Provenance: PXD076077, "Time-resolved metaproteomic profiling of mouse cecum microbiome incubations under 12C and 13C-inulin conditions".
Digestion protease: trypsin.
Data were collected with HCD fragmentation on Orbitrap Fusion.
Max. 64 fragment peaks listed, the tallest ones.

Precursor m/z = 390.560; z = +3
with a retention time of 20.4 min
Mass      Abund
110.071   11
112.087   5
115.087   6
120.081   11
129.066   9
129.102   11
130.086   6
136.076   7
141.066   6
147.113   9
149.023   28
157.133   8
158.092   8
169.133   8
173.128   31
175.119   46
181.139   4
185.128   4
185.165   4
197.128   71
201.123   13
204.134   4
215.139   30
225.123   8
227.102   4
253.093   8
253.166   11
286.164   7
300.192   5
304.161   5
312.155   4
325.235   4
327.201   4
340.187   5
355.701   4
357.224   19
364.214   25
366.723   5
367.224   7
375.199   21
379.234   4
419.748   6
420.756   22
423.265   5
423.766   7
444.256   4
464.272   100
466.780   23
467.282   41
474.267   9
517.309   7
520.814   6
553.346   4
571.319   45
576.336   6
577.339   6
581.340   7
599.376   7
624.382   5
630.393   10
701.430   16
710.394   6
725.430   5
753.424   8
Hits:
1. ELSLRPVAER	99%
Modified residues: none
Formula: C50H88N16O16
Matched intensity: 59%
Cleavages seen: 9 of 9
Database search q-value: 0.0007
Residues the ladder does not order: none
Peak annotations:
112.087	immonium R-NH3
158.092	y1-NH3
169.133	PV-CO internal
173.128	LS-CO internal
175.119	y1
197.128	PV internal
201.123	LS internal
215.139	a2
225.123	b2-H2O
286.164	y5^2
304.161	y2
312.155	b3-H2O
355.701	y6-NH3^2
357.224	SLR internal
364.214	y6^2
375.199	y3
420.756	y7^2
464.272	y8^2
474.267	y4
520.814	y9^2
571.319	y5
581.340	b5-H2O
710.394	y6-NH3